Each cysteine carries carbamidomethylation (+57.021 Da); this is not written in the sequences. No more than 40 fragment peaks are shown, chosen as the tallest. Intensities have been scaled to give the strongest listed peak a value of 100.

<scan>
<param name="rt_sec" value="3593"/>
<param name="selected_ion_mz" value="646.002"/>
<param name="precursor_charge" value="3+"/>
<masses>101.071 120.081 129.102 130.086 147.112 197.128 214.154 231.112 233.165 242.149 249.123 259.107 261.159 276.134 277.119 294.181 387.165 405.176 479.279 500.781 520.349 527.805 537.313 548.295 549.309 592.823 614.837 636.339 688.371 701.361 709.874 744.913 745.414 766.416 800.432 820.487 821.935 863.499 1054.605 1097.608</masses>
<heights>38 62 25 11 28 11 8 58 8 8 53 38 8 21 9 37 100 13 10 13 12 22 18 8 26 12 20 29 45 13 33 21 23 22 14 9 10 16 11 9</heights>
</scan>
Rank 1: EFQLFSSPHGK(carb)DLLFK
Confidence: almost certain, 99%
PTMs: carbamylation on K11
Molecular formula: C91H134N22O25
Theoretical neutral mass: 1934.9890 Da
Share of listed intensity explained: 71%
Backbone bonds with an ion: 11 of 15
Protein match: Serotransferrin (TF, P02787)
Species: Homo sapiens
Neutral mass: 1934.984 Da
Annotation: 387.165 (b3-H2O), 120.081 (Imm-F), 249.123 (a2), 259.107 (b2-H2O), 101.071 (Imm-Q), 294.181 (y2), 709.874 (y12^2+), 636.339 (y11^2+), 147.112 (y1), 549.309 (y9^2+), 129.102 (y1-H2O), 766.416 (y13^2+), 276.134 (int(FQ)), 863.499 (y7), 405.176 (b3), 701.361 (y12-NH3^2+), 500.781 (y8^2+), 592.823 (y10^2+), 520.349 (y4), 130.086 (y1-NH3), 821.935 (y14-NH3^2+), 277.119 (b2), 1097.608 (y9), 233.165 (int(LF-CO)), 214.154 (int(QL-CO)), 261.159 (int(LF)), 242.149 (int(QL))

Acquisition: The material is from Homo sapiens. Protease used: trypsin. The method of fragmentation was HCD.